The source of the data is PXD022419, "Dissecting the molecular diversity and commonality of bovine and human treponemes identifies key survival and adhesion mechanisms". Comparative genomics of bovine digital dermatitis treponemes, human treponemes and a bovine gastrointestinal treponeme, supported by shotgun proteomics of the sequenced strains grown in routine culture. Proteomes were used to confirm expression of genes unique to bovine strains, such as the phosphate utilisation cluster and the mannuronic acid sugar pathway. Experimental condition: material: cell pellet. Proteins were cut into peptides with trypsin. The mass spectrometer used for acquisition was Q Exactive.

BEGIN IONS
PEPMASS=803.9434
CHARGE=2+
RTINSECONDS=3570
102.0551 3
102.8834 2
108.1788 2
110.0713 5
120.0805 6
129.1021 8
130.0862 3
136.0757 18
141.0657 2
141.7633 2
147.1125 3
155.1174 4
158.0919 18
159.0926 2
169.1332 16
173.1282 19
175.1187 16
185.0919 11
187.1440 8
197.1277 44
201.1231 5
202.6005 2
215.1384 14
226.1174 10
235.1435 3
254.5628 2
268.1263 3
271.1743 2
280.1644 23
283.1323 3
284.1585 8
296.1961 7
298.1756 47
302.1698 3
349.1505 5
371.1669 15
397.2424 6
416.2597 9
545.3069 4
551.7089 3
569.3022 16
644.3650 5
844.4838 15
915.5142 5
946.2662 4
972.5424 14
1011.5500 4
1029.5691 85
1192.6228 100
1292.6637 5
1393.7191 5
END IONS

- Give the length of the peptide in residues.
  15 residues.

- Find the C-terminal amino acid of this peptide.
  Arginine, R.

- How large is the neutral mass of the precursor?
  Computed: 1605.872 Da. Method: (m/z − 1.00728) × 2.

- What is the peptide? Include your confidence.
  ITTVYGGASIVEQLR
Assignment confidence: confident, 99%
Also possible: nothing close

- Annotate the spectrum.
  175.1187 y1, 416.2597 y3, 545.3069 y4, 644.3650 y5, 844.4838 y7, 915.5142 y8, 972.5424 y9, 1029.5691 y10, 1192.6228 y11, 215.1384 b2, 158.0919 y1-NH3, 271.1743 y2-NH3, 1011.5500 y10-H2O, 197.1277 b2-H2O, 298.1756 b3-H2O, 397.2424 b4-H2O, 187.1440 a2, 173.1282 internal-TV-CO, 201.1231 internal-TV, 284.1585 internal-TTV-H2O, 302.1698 internal-TTV, 349.1505 internal-YGGA, 102.0551 immonium E, 136.0757 immonium Y

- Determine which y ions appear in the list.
  y1, y3, y4, y5, y7, y8, y9, y10 and y11.

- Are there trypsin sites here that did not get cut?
  It has none.

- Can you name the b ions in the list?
  b2.

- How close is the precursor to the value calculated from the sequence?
  Calculation gives m/z 803.9436, hence an error of -0.2 ppm.